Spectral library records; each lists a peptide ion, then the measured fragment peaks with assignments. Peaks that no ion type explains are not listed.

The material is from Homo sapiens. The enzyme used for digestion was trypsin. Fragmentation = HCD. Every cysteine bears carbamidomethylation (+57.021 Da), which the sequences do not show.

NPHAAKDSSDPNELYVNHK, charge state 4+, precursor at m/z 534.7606
195.076(0.15) "b2-NH3";
209.103(0.10) "HA internal";
212.103(0.21) "b2";
252.108(0.10) "NH internal";
266.159(0.07) "y2-H2O";
284.171(0.15) "y2";
330.678(0.13) "y5++";
331.149(0.09) "b3-H2O";
341.145(0.13) "PNE internal";
351.178(0.04) "VNH internal";
381.187(0.04) "y3-NH3";
387.215(0.07) "y6++";
398.216(0.23) "y3";
455.204(0.14) "b13+++";
497.283(0.42) "y4";
503.220(0.04) "b10-H2O++";
503.715(0.12) "b10-NH3++";
506.248(0.04) "y18++++";
512.228(0.43) "b10++";
557.285(0.15) "y9++";
560.750(0.09) "b11++";
609.260(0.11) "b12-NH3++";
617.777(0.18) "b12++";
643.320(0.13) "y5-NH3";
660.346(1.00) "y5";
673.790(0.10) "b13-NH3++";
682.297(0.19) "b13++";
738.832(0.04) "b14++";
773.433(0.24) "y6";
902.476(0.05) "y7";
1023.439(0.08) "b10"
Match probability: 0.99

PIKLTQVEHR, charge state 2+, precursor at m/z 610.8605
110.072(0.03) "imm H";
175.120(0.22) "y1";
183.150(0.71) "a2";
211.145(0.22) "b2";
242.187(0.10) "IK internal";
294.168(0.03) "y2-H2O";
295.154(0.03) "y2-NH3";
312.178(0.43) "y2";
339.238(0.04) "b3";
434.313(0.13) "b4-H2O";
441.220(0.11) "y3";
452.323(0.17) "b4";
496.786(0.03) "y8-H2O++";
497.285(0.06) "y8-NH3++";
505.791(0.49) "y8++";
540.291(0.14) "y4";
562.333(0.06) "y9++";
650.338(0.04) "y5-H2O";
668.353(0.21) "y5";
752.369(0.04) "y6-NH3";
769.397(1.00) "y6";
864.468(0.06) "y7-H2O";
882.483(0.93) "y7";
1010.575(0.51) "y8";
1123.663(0.06) "y9"
Match probability: 0.99